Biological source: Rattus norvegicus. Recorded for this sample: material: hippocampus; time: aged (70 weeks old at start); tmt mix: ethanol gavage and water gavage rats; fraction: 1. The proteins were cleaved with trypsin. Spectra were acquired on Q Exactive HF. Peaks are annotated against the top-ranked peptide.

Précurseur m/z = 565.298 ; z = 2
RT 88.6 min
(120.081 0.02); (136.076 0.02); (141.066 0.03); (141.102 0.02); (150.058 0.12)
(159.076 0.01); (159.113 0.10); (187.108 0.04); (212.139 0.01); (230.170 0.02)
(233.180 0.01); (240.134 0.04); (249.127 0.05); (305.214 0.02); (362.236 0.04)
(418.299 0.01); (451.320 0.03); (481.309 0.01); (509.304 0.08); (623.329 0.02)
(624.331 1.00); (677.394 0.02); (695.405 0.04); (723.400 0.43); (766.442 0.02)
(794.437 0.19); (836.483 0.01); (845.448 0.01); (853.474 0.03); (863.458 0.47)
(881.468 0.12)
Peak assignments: 120.081 [imm F], 141.066 [int(AS-H2O)], 150.058 [y1+], 159.076 [int(AS)], 159.113 [int(SV-CO)], 187.108 [int(SV)], 249.127 [y2+], 305.214 [whole tag], 362.236 [b1+], 481.309 [a2+], 509.304 [b2+], 624.331 [b3+], 695.405 [a4+], 723.400 [b4+], 766.442 [a5+], 794.437 [b5+], 853.474 [a6+], 863.458 [b6-H2O+], 881.468 [b6+]
Call: (tmtpro)-GFDVASVM
Chance of being right: 99%
Modified residues: a TMTpro tag on the N-terminus; Monoisotopic mass: 1128.5810 Da; Intensity explained: 93%; Bond coverage: 7 of 7; Source protein: Dihydrolipoyllysine-residue acetyltransferase component of pyruvate dehydrogenase complex, mitochondrial (Dlat, P08461); Peptide ends: one end was not made by the enzyme